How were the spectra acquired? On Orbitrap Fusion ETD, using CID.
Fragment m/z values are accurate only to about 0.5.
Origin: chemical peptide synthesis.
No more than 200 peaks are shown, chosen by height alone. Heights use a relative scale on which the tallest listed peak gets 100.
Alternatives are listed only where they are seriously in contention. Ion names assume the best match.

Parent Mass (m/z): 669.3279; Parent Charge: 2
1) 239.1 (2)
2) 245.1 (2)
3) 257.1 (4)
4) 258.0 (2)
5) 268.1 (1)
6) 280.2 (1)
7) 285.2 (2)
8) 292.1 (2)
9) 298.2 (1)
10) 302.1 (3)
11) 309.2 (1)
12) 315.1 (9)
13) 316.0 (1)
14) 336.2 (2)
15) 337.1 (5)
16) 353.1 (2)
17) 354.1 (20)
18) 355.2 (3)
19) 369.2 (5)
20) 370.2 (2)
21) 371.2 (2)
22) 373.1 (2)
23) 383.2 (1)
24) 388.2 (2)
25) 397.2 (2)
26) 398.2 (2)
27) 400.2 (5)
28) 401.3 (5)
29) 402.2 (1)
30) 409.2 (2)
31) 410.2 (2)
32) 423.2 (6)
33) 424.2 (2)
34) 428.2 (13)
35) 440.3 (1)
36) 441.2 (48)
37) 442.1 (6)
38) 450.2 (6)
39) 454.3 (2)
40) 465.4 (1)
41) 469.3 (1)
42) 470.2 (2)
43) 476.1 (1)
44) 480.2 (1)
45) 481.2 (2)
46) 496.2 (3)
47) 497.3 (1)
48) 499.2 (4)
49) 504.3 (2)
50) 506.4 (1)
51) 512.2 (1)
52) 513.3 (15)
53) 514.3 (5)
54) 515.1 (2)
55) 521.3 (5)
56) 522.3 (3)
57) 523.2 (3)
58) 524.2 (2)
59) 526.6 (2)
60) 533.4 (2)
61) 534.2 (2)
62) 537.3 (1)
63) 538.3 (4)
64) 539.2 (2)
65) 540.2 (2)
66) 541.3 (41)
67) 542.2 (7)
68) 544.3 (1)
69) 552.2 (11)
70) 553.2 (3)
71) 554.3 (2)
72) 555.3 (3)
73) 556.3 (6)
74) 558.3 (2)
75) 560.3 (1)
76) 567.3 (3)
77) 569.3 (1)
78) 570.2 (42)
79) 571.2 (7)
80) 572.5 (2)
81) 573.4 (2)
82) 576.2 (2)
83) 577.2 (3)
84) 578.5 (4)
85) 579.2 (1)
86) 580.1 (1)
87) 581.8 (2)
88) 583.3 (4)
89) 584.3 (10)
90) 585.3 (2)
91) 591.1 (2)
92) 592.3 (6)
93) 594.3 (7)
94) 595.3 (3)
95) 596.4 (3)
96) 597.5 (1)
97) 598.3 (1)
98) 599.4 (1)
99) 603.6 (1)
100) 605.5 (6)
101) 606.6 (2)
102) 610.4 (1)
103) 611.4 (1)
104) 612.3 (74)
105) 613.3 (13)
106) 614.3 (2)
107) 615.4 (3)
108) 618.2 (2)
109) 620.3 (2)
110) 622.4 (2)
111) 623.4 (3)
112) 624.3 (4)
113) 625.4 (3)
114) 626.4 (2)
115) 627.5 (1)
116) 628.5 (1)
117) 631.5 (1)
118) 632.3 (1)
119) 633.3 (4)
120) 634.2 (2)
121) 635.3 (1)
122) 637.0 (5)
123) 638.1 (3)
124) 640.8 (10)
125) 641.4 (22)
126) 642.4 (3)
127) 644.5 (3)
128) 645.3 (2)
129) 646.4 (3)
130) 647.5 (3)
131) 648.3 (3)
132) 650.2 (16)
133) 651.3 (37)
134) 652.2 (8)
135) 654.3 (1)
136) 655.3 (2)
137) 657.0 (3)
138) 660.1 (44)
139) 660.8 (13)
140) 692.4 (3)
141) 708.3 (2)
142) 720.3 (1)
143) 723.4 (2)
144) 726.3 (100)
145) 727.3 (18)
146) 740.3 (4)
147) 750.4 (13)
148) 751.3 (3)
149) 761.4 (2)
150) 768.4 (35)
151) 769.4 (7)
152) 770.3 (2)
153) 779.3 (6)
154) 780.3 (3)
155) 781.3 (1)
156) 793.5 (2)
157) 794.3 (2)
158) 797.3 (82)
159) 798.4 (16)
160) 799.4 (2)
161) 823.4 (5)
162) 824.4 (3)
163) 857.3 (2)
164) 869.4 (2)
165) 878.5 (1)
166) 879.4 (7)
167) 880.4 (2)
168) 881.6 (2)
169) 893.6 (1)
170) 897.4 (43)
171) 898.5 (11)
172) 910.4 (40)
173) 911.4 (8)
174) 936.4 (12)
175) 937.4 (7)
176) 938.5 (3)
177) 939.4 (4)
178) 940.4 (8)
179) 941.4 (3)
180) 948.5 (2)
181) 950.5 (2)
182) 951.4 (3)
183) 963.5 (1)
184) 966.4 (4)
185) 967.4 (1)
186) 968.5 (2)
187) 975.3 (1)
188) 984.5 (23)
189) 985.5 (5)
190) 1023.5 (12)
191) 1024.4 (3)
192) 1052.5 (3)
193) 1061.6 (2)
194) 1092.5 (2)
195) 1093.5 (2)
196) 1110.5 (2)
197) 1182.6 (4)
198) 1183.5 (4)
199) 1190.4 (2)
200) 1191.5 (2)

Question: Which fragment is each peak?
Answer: {"726.3": "y7", "797.3": "y8", "612.3": "b6", "441.2": "y4", "660.1": "precursor-18^2", "897.4": "b9", "570.2": "y5", "541.3": "b5", "910.4": "y9", "651.3": "b7-18", "768.4": "b8", "984.5": "b10", "354.1": "y3", "727.3": "y7+i", "798.4": "y8+i", "513.3": "a5", "750.4": "b8-18", "428.2": "b4", "613.3": "b6+i", "1023.5": "y10", "552.2": "y5-18", "898.5": "b9+i", "640.8": "y12^2", "584.3": "a6", "315.1": "b3", "652.2": "b7-18+i", "911.4": "y9+i", "571.2": "y5+i", "879.4": "b9-18", "542.2": "b5+i", "769.4": "b8+i", "594.3": "b6-18", "442.1": "y4+i", "779.3": "y8-18", "423.2": "y4-18", "400.2": "a4", "985.5": "b10+i", "257.1": "y2", "1183.5": "y11", "1182.6": "b12", "523.2": "b5-18", "1024.4": "y10+i", "595.3": "b6-18+i", "355.2": "y3+i", "780.3": "y8-18+i", "751.3": "b8-18+i", "424.2": "y4-18+i", "880.4": "b9-18+i"}

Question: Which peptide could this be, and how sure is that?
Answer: GPC(+57.02)LLAGVESPTH 99%